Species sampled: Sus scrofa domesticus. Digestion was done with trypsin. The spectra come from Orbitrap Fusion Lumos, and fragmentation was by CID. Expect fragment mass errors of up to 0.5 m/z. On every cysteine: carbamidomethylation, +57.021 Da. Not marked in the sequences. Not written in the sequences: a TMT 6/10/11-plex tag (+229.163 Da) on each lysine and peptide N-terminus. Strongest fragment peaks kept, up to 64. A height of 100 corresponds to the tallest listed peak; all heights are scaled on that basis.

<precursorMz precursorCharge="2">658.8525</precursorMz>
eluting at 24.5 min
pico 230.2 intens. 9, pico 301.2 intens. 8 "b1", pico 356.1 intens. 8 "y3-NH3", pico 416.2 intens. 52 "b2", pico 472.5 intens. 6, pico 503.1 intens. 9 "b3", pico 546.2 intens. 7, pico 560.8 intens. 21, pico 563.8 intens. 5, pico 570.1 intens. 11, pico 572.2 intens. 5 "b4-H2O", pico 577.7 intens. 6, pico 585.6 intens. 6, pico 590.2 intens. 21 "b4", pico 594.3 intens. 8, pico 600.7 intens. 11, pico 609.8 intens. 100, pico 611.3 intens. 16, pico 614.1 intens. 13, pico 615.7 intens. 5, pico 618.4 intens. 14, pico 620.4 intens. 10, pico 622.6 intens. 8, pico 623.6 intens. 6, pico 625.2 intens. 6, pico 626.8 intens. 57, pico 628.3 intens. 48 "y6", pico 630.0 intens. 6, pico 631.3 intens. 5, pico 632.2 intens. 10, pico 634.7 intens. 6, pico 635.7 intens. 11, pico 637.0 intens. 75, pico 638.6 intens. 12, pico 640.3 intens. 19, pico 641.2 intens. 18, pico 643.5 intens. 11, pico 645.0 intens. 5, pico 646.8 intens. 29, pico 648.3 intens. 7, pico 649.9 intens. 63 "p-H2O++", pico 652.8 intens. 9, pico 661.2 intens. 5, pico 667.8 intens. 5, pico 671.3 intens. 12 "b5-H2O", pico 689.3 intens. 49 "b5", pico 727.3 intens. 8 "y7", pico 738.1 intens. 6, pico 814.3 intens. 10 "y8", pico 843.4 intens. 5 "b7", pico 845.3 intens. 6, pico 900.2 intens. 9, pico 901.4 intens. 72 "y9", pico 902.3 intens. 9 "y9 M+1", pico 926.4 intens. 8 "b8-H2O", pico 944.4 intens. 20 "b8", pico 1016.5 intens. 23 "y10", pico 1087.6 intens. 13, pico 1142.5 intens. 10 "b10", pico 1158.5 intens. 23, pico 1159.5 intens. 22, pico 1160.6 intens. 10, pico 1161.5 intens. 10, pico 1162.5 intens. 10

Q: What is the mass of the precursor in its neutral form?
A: 1315.690 Da = 2 × (m/z − 1.00728).

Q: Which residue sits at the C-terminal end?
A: That is arginine (R).

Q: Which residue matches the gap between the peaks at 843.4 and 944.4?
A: Subtraction gives 101.0, which matches the residue mass of threonine (T) (101.0).

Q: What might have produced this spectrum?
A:
  ADSSVPGTPTR | 0.99

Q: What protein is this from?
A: Phosphodiesterase (A0A8D0JYU8), residues 79 to 89; the same sequence is also encoded elsewhere (other genes: 4).

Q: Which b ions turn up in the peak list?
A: b1, b2, b3, b4, b5, b7, b8 and b10.

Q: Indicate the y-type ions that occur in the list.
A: y6, y7, y8, y9 and y10.